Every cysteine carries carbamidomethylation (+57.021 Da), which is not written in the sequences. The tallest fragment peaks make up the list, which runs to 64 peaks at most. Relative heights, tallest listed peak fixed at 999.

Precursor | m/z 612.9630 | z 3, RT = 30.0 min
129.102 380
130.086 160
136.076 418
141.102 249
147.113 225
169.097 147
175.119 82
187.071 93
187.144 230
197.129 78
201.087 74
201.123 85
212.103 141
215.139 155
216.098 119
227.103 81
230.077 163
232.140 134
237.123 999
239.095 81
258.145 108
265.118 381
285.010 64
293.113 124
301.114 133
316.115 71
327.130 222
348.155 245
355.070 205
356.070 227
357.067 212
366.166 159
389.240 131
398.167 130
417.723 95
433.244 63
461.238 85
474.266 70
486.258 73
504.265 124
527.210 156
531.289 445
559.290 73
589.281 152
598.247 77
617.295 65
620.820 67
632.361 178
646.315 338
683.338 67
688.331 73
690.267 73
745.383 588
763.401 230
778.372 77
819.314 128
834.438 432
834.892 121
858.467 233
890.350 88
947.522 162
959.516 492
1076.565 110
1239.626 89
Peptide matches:
- APNDAEYEIAMKDLEK [0.99]
Mods: none
Elemental formula: C79H125N19O29S
Mass error: +3.3 ppm
Share of listed intensity explained: 39%
Backbone bonds with an ion: 12 of 15
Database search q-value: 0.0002
Source protein: Transketolase 1 (tktA, C7GFA3)
Location: 255-270
Species: Roseburia intestinalis
Fragment ions: y1-H2O (129.102); y1-NH3 (130.086); Y immonium (136.076); a2 (141.102); y1 (147.113); b2 (169.097); y2-H2O (258.145); int(NDA) (301.114); int(DAE) (316.115); int(PND) (327.130); y3 (389.240); b4 (398.167); y7^2 (417.723); y8^2 (474.266); y4-H2O (486.258); y4 (504.265); int(PNDAE) (527.210); y15^3 (589.281); b6 (598.247); y5 (632.361); y6 (763.401); y7 (834.438); y14^2 (834.892); b8 (890.350); y8 (947.522); y9 (1076.565); y10 (1239.626)
Probable co-eluting peptide: TYTIVDGIEGR (2+, m/z 612.32): y1 (175.119); y2 (232.140); b2 (265.118); b3 (366.166); y5 (531.289); y6 (646.315); y7 (745.383); y8 (858.467); y9 (959.516)

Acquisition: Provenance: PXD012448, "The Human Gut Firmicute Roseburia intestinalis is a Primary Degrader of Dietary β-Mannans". Sample origin: Roseburia intestinalis L1-82. Experimental condition: strain: L1-82; genome: PRJNA30005; medium: YCFA with 0.5% acetylated galactoglucomannan; time: mid-exponential phase. Proteins were digested with trypsin. Mass spectrometer: Q Exactive. Fragmentation method: HCD.